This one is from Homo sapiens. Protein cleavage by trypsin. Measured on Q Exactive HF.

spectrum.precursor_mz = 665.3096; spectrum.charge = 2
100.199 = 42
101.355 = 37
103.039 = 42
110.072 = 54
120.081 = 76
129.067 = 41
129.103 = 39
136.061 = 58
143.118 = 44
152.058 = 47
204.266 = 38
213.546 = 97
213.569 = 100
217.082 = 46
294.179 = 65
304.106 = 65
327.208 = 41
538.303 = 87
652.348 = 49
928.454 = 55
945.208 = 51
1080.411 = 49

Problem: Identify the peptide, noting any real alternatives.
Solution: TDNAFENPFFK (secure, 99%)

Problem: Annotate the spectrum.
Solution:
ion	m/z
y_4	538.303
F immonium	120.081
y_2	294.179
y_7	928.454
y_5	652.348
b_2	217.082
y_1-H2O	129.103

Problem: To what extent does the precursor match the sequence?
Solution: theoretical_mz=665.3091; error=+0.7 ppm.